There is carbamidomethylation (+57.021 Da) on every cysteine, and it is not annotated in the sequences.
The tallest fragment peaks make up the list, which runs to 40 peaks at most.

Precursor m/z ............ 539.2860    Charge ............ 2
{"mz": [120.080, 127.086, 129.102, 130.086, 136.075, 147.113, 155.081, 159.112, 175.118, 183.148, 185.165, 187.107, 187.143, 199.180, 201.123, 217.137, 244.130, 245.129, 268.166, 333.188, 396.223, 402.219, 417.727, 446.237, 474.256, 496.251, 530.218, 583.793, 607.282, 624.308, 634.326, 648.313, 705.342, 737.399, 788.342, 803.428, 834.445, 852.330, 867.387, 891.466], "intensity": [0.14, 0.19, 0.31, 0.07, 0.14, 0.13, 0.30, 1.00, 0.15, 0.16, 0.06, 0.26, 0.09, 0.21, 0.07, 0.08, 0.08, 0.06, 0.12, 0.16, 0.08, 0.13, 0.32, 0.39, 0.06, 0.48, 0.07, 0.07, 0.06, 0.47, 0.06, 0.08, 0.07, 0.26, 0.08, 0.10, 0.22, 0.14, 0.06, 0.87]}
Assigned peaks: 175.118 y1 +R; 333.188 y3 +AS; 496.251 y4 +Y; 624.308 y5 +Q; 737.399 y6 +L; 834.445 y7 +P; 417.727 y7^2; 891.466 y8 +G; 446.237 y8^2; 187.107 b2 +SV; 244.130 b3 +G; 607.282 y5-NH3; 159.112 a2; 127.086 internal GP-CO; 155.081 internal GP; 268.166 internal GPL; 396.223 internal GPLQ; 136.075 immonium Y
Assignment: SVGPLQYASR [99%]
Theoretical neutral mass: 1076.5615 Da; Error: -3.7 ppm; Explained intensity: 71%; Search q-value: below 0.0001; Protein's organism: Cricetulus griseus; Neutral mass: 1076.557 Da; Residues the ladder does not order: S1-V2, A8-S9

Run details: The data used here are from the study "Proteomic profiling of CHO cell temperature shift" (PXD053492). organism=Cricetulus griseus. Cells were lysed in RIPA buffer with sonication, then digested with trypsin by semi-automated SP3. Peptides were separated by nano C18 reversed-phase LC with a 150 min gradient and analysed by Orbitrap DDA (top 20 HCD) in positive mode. Protease: trypsin. The spectra come from Orbitrap Eclipse, and fragmentation was by HCD.